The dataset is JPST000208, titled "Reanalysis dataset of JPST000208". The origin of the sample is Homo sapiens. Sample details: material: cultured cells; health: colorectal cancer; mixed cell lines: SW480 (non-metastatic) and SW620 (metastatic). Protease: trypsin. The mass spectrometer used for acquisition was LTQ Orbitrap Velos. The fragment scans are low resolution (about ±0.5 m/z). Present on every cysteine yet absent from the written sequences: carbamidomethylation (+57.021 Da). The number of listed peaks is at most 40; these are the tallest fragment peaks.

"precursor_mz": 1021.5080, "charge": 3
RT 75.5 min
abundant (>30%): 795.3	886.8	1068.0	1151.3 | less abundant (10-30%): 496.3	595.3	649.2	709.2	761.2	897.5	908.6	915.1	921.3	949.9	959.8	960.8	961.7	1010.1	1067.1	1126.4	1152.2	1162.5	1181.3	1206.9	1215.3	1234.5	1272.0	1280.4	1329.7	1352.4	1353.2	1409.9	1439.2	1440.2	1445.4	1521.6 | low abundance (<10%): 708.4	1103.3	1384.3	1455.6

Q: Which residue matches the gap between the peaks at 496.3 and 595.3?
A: Delta = 99.0; match: valine (V) (residue mass 99.1).

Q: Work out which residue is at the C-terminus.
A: R, arginine.

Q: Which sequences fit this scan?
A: SVDSDEEPAPDKQGSPELCLLSLVHLAR
Certainty: 90%

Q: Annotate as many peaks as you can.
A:
- y(21) 2+, 1151.3
- y(7), 795.3
- y(5), 595.3
- y(19) 2+, 1067.1
- b(25) 2+, 1352.4
- y(17) 2+, 960.8
- y(8), 908.6
- y(25) 3+, 921.3
- y(4), 496.3
- b(23) 2+, 1234.5
- y(13) 2+, 761.2
- y(26) 2+, 1439.2
- y(16) 2+, 897.5
- y(23) 2+, 1280.4
- b(14), 1455.6
- y(6), 708.4

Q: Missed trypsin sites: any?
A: 1, located after K12.

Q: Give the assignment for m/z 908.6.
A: Ion y(8) is the peak at m/z 908.6: the last 8 residues (LSLVHLAR), charge 1+.